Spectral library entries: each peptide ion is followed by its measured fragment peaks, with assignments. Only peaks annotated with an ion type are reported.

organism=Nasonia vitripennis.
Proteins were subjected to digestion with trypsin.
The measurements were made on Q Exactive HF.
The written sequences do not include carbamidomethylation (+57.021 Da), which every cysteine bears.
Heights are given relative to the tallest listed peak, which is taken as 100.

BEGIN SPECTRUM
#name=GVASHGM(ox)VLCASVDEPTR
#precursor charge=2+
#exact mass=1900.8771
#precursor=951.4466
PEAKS
157.096 ... 9 b2+
175.117 ... 14 y1+
356.191 ... 12 y3-NH3+
373.215 ... 45 y3+
424.225 ... 28 a5+
434.212 ... 14 b5-H2O+
452.223 ... 59 b5+
502.259 ... 100 y4+
509.241 ... 15 b6+
617.274 ... 24 y5+
691.341 ... 10 b8-CH4SO+
755.341 ... 13 b8+
762.361 ... 14 y14-CH4SO++
762.862 ... 17 y14-CH4SO++ 13C
794.352 ... 33 y14++
803.386 ... 12 y7+
804.425 ... 12 b9-CH4SO+
805.871 ... 12 y15-CH4SO++
837.881 ... 22 y15++
841.394 ... 16 y16-CH4SO++
873.381 ... 17 y16++
874.405 ... 46 y8+
942.439 ... 36 p-H2O++
942.928 ... 38 p-NH3++
1034.450 ... 63 y9+
1147.529 ... 63 y10+
1246.584 ... 16 y11+
1336.616 ... 28 b14-CH4SO+
1386.663 ... 78 y13-CH4SO+
1393.621 ... 11 y12+
1450.666 ... 60 y13+
END SPECTRUM
Match confidence: 0.99

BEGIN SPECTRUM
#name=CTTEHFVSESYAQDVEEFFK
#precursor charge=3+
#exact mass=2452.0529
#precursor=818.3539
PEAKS
200.103 ... 14 int(AQ)
217.081 ... 18 int(SE)
223.107 ... 30 int(SY-CO)
235.107 ... 11 int(YA)
251.102 ... 17 int(SY)
286.103 ... 19 int(SES-H2O)
294.179 ... 28 y2+
304.112 ... 13 int(SES)
315.127 ... 11 int(AQD)
441.249 ... 33 y3+
473.190 ... 14 int(DVEE)
512.242 ... 17 y8-H2O++
570.292 ... 27 y4+
580.737 ... 30 b10-H2O++
589.740 ... 13 b10++
629.230 ... 26 b5+
699.331 ... 42 y5+
776.297 ... 35 b6+
798.402 ... 48 y6+
875.366 ... 75 b7+
913.426 ... 100 y7+
944.388 ... 15 b8-H2O+
962.406 ... 27 b8+
1023.482 ... 18 y8-H2O+
1024.465 ... 59 y8-NH3+
1041.486 ... 62 y8+
1073.445 ... 15 b9-H2O+
1091.439 ... 24 b9+
1112.523 ... 69 y9+
1160.464 ... 64 b10-H2O+
1178.480 ... 48 b10+
1275.585 ... 14 y10+
1323.540 ... 14 b11-H2O+
1362.614 ... 11 y11+
1412.578 ... 15 b12+
END SPECTRUM
Match confidence: 0.90

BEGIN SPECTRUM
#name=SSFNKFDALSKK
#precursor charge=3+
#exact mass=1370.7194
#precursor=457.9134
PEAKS
120.081 ... 38 imm F
129.102 ... 100 y1-H2O+
130.086 ... 10 y1-NH3+
147.076 ... 34 a2+
147.112 ... 23 y1+
175.071 ... 23 b2+
362.240 ... 14 y3+
475.323 ... 8 y4+
525.802 ... 15 y9++
546.362 ... 9 y5+
599.336 ... 26 y10++
642.849 ... 15 y11++
661.387 ... 11 y6+
808.456 ... 16 y7+
936.547 ... 6 y8+
END SPECTRUM
Match confidence: 0.99

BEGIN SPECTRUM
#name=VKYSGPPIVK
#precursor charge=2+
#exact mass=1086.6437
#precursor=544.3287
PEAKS
84.081 ... 15 imm K-NH3
86.097 ... 20 imm L/I
129.102 ... 100 y1-H2O+
130.086 ... 5 y1-NH3+
136.075 ... 9 imm Y
147.112 ... 12 y1+
211.144 ... 2 b2-NH3+
228.170 ... 13 b2+
246.181 ... 3 y2+
391.232 ... 4 b3+
494.794 ... 10 y9++
553.370 ... 5 y5+
610.390 ... 5 y6+
615.310 ... 2 b6-NH3+
697.423 ... 15 y7+
842.468 ... 4 b8+
860.484 ... 39 y8+
END SPECTRUM
Match confidence: 0.99